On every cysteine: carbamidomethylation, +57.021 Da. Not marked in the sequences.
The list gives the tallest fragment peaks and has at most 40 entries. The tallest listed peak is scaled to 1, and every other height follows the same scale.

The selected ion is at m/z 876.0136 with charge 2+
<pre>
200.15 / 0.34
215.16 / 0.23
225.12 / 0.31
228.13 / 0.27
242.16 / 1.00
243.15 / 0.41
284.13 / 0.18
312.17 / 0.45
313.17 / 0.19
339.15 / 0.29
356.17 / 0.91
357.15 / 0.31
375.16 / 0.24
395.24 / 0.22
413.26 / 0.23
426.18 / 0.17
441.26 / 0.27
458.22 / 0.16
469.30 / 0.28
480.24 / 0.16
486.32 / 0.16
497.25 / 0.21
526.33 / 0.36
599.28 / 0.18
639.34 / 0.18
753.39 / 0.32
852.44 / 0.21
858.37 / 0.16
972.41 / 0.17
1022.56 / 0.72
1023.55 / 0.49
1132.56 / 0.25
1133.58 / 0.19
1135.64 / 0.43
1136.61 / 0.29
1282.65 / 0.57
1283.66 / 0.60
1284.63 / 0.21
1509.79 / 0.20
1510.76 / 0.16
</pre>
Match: LQNIFLGLVNIIEEK[Label:13C(6)15N(2)] (99%)
Modifications: a heavy SILAC label on K15 | Chemical formula: C75[13C]6H135N17[15N]2O23
Fragment assignments: 225.12 (b2-NH3); 242.16 (b2); 284.13 (y2); 339.15 (b3-NH3); 356.17 (b3); 357.15 (b3 M+1); 395.24 (y3-H2O); 413.26 (y3); 441.26 (a4); 469.30 (b4); 526.33 (y4); 599.28 (b5-NH3); 639.34 (y5); 753.39 (y6); 852.44 (y7); 1022.56 (y9); 1023.55 (y9 M+1); 1135.64 (y10); 1136.61 (y10 M+1); 1282.65 (y11); 1509.79 (y13); 1510.76 (y13 M+1)

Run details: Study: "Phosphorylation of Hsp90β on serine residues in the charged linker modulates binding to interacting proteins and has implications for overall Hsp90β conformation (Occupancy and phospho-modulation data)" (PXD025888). Sample organism: Homo sapiens. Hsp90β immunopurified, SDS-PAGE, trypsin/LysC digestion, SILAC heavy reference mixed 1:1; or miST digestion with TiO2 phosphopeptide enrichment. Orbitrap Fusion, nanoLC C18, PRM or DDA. Note that the instrument was Orbitrap Fusion. Fragment m/z values are accurate only to about 0.5.